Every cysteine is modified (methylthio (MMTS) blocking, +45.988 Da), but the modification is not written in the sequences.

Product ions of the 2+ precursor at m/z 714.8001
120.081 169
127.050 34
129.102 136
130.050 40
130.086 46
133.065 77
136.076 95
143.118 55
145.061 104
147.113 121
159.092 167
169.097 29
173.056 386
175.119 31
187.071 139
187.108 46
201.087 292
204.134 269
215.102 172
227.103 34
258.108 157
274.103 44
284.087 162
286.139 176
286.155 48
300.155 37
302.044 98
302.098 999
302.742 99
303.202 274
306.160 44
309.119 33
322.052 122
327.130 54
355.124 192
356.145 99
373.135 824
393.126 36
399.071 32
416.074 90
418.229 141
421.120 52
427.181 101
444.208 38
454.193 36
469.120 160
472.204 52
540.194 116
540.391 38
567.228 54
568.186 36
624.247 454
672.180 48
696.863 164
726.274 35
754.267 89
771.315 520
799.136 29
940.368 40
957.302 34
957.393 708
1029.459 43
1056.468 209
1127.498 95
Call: DGEAVWFGCDVGK - 99%
Modifications: only the fixed ones; Molecular formula: C62H89N15O20S2; Intensity explained: 80%; Bond coverage: 11 of 12; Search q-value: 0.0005; Organism: Homo sapiens
Assignments:
120.081	imm(F)
129.102	y1-H2O
130.086	y1-NH3
145.061	a2
147.113	y1
159.092	imm(W)
173.056	b2
187.071	GE internal
187.108	y2-NH3
201.087	EA internal
204.134	y2
215.102	DV internal
258.108	GEA internal
274.103	a3
284.087	b3-H2O
286.155	VW internal
300.155	EAV internal
302.098	b3
303.202	y3
322.052	GCD internal
355.124	b4-H2O
373.135	b4
418.229	y4
421.120	GCDV internal
444.208	a5
454.193	b5-H2O
469.120	FGCD internal
472.204	b5
567.228	y5
624.247	y6
771.315	y7
940.368	y8-NH3
957.393	y8
1056.468	y9
1127.498	y10

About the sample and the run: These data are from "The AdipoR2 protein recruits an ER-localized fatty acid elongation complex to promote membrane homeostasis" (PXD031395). Species listed for the study: Caenorhabditis elegans and Homo sapiens. Sample conditions: strain: HEK293; material: cells; genotype: HA::AdipoR2 stable expression; extract: anti-HA immunoprecipitate; method: Q Exactive HF, HCD. Digestion was done with trypsin. Fragmentation technique: HCD.